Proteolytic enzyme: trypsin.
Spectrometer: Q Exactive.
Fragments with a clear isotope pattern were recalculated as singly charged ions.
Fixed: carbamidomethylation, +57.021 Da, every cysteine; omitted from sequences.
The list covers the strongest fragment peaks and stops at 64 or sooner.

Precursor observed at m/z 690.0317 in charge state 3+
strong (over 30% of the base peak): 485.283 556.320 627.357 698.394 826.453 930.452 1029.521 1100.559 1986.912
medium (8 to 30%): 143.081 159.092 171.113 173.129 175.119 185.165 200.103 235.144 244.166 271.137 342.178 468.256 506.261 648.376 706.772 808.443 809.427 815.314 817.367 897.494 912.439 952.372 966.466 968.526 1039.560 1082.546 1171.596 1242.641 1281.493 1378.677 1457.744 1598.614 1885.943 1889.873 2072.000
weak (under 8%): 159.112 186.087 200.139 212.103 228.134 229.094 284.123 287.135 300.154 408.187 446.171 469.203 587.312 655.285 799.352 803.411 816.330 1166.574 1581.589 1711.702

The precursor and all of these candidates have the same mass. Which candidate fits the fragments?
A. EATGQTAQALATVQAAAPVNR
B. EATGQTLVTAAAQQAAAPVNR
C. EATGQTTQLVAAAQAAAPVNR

Option C, EATGQTTQLVAAAQAAAPVNR.

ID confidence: near certain, 99%
Annotated peaks:
ion	m/z
y1 +R	175.119
y4 +PVN	485.283
y5 +A	556.320
y6 +A	627.357
y7 +A	698.394
y8 +Q	826.453
y9 +A	897.494
y10 +A	968.526
y11 +A	1039.560
b8	817.367
b9 +L	930.452
b10 +V	1029.521
b11 +A	1100.559
b12 +A	1171.596
b13 +A	1242.641
y4-NH3	468.256
y8-NH3	809.427
b3-H2O	284.123
b5-H2O	469.203
b8-H2O	799.352
b9-H2O	912.439
b11-H2O	1082.546
AA internal	143.081
VA internal	171.113
GQ internal	186.087
AQ internal	200.103
TGQ internal	287.135
AAAQ internal	342.178